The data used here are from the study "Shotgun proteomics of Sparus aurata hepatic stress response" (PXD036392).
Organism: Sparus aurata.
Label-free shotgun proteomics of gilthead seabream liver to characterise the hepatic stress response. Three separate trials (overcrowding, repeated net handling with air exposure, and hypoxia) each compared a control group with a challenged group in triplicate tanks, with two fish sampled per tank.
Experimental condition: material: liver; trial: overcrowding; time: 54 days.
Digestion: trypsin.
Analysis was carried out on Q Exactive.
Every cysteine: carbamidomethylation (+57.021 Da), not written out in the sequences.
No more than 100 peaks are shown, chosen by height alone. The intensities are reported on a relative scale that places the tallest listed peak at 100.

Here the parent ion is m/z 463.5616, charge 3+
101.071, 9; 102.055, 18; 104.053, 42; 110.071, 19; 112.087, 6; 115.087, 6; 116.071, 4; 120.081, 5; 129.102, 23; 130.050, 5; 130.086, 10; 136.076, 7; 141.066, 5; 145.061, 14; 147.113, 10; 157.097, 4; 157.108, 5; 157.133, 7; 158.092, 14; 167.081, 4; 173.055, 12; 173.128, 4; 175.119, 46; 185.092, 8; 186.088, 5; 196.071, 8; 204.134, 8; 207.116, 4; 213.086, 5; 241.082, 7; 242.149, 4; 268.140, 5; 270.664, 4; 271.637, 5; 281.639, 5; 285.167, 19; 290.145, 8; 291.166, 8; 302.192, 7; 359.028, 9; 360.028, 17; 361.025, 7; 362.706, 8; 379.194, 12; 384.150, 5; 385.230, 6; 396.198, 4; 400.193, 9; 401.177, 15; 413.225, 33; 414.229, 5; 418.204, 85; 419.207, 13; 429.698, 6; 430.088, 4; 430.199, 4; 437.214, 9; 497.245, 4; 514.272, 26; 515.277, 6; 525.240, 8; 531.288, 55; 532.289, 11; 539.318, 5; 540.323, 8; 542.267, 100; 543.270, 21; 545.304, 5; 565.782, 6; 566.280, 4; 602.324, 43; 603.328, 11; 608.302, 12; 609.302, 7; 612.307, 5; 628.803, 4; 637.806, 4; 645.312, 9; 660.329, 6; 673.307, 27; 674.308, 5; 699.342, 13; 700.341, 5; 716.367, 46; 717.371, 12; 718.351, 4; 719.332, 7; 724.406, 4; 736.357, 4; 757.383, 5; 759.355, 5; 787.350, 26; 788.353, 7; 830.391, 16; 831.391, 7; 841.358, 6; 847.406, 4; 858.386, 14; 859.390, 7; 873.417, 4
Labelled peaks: y1 +R (175.119) | y2 +D (290.145) | y3 +Q (418.204) | y4 +L (531.288) | y5 +A (602.324) | y6 +N (716.367) | y7 +M (847.406) | b2 +RQ (285.167) | b3 +Q (413.225) | b3^2 (207.116) | b4 +E (542.267) | b4^2 (271.637) | b5 +M (673.307) | b6 +N (787.350) | b7 +A (858.386) | b7^2 (429.698) | y1-H2O (157.108) | y1-NH3 (158.092) | y3-H2O (400.193) | y3-NH3 (401.177) | y6-NH3 (699.342) | b2-NH3 (268.140) | b3-NH3 (396.198) | b4-NH3 (525.240) | b7-NH3 (841.358) | a3 (385.230) | a4 (514.272) | a5 (645.312) | a6 (759.355) | a7 (830.391) | int NA (186.088) | int LQ (242.149) | Q immonium (101.071) | E immonium (102.055) | M immonium (104.053) | R-NH3 immonium (112.087) | b3 iso1 (414.229) | y3 iso1 (419.207) | b7^2 iso1 (430.199) | a4 iso1 (515.277) | y4 iso1 (532.289) | b4 iso1 (543.270) | y5 iso1 (603.328) | b5 iso1 (674.308) | y6-NH3 iso1 (700.341) | y6 iso1 (717.371) | b6 iso1 (788.353) | a7 iso1 (831.391) | b7 iso1 (859.390)
Potential peptides:
#1 RQQEMNALQDR, probability 99%
Mods: none
Elemental formula: C54H93N21O20S
Intensity explained: 70%
Organism: Sparus aurata